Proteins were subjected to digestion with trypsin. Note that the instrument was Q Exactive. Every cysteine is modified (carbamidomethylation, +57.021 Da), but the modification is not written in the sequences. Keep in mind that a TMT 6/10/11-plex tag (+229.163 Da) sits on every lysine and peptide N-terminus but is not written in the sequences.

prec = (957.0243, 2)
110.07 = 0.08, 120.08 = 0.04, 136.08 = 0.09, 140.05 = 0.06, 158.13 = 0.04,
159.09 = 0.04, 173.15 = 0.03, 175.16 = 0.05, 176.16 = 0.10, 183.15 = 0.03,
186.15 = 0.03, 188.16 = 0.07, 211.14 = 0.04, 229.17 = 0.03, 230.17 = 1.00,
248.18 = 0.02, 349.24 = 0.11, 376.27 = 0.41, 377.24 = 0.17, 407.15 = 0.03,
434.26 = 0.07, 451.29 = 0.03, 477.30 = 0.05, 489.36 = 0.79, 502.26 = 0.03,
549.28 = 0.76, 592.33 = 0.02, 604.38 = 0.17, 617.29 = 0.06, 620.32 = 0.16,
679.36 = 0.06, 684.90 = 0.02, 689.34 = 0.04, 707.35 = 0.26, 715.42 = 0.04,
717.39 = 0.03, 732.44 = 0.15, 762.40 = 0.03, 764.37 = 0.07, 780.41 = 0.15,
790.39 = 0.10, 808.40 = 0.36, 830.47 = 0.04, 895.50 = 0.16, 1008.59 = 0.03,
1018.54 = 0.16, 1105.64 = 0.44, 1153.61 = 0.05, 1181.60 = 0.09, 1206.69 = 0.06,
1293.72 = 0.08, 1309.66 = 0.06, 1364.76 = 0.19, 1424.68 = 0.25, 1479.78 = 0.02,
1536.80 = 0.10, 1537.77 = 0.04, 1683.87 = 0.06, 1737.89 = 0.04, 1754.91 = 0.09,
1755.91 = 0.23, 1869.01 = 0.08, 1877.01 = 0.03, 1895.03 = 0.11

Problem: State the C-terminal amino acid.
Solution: It is lysine (K).

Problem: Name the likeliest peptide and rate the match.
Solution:
  FGDASTPLYQDLK, probability 0.99

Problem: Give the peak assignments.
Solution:
* 120.08 = imm. F
* 136.08 = imm. Y
* 183.15 = int PL-CO
* 211.14 = int PL
* 230.17 = tag ion
* 349.24 = a1
* 376.27 = y1
* 377.24 = b1
* 407.15 = int YQD
* 434.26 = b2
* 489.36 = y2
* 502.26 = int PLYQ
* 549.28 = b3
* 592.33 = a4
* 604.38 = y3
* 617.29 = int PLYQD
* 620.32 = b4
* 679.36 = a5
* 689.34 = b5-H2O
* 707.35 = b5
* 715.42 = y4-NH3
* 732.44 = y4
* 780.41 = a6
* 790.39 = b6-H2O
* 808.40 = b6
* 895.50 = y5
* 1008.59 = y6
* 1018.54 = b8
* 1105.64 = y7
* 1153.61 = a9
* 1181.60 = b9
* 1206.69 = y8
* 1293.72 = y9
* 1309.66 = b10
* 1364.76 = y10
* 1424.68 = b11
* 1479.78 = y11
* 1536.80 = y12
* 1537.77 = b12

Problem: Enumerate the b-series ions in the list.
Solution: b1, b2, b3, b4, b5, b6, b8, b9, b10, b11 and b12.

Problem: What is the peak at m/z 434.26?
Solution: m/z 434.26: b2, the first 2 residues (FG), charge 1+.

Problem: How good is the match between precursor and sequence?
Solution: theoretical_mz=957.0247; error=-0.4 ppm.

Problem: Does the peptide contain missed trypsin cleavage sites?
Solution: No, none.